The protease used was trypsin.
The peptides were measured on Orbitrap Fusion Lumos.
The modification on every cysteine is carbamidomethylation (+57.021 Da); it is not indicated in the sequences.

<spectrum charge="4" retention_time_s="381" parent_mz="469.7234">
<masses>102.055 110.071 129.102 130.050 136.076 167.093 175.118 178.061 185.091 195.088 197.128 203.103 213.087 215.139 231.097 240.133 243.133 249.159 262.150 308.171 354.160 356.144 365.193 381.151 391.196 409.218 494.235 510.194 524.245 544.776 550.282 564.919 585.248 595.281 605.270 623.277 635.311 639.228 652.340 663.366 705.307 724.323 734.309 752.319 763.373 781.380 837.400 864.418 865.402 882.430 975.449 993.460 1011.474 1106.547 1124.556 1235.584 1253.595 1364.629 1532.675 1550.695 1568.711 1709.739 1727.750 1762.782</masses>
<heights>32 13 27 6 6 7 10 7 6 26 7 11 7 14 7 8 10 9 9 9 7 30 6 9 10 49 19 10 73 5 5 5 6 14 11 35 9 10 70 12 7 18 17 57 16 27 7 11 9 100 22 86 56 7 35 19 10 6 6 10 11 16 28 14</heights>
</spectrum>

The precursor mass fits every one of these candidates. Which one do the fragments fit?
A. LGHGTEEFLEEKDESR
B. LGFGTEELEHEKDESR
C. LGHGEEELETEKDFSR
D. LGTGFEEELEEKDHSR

Candidate C.

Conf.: very high, 99%
Peaks accounted for:
175.118: y1+
262.150: y2+
409.218: y3+
524.245: y4+
652.340: y5+
781.380: y6+
391.196: y6++
882.430: y7+
1011.474: y8+
1124.556: y9+
1253.595: y10+
1568.711: y13+
1762.782: y15+
308.171: b3+
365.193: b4+
494.235: b5+
623.277: b6+
752.319: b7+
865.402: b8+
635.311: y5-NH3+
763.373: y6-H2O+
864.418: y7-H2O+
993.460: y8-H2O+
1106.547: y9-H2O+
1235.584: y10-H2O+
1364.629: y11-H2O+
1550.695: y13-H2O+
605.270: b6-H2O+
734.309: b7-H2O+
595.281: a6+
724.323: a7+
167.093: internal GH-CO
195.088: internal GH
203.103: internal ET-CO
213.087: internal ET-H2O
215.139: internal EL-CO
231.097: internal ET
243.133: internal EL
381.151: internal GHGE
102.055: imm E
110.071: imm H